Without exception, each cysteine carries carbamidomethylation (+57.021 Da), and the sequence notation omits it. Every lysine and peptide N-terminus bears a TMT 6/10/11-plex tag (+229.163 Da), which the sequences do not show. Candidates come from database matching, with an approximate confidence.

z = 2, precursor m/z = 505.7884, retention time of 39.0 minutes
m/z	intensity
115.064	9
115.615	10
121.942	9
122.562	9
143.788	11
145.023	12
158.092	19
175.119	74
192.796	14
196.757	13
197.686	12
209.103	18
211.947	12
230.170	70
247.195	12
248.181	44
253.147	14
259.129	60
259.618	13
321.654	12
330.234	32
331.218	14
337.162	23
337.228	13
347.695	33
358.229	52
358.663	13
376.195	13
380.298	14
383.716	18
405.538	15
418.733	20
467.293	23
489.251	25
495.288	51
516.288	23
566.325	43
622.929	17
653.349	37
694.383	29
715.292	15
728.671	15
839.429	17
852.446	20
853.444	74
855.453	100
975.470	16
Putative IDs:
#1 QHAQAAR	firm, 98%
Modified residues: only the fixed ones
Formula: C39[13C]4H72N15[15N]O12
Theoretical neutral mass: 1009.5620 Da
Precursor mass error: +0.2 ppm
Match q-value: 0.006
Observed mass: 1009.562 Da
Fragment ions:
175.119  y1
230.170  intact tag
358.229  b1
495.288  b2
566.325  b3
653.349  y6
347.695  b4^2
330.234  a1
694.383  b4
337.162  int. HAQ
516.288  y5
467.293  a2
418.733  b6^2
158.092  y1-17

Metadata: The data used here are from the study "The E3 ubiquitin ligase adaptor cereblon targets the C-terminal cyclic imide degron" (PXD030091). The study's record names Homo sapiens and Bos taurus. Experimental condition: strain: HEK293T; material: cells. Proteins were proteolysed with trypsin. The spectra come from Orbitrap Fusion Lumos, and fragmentation was by HCD.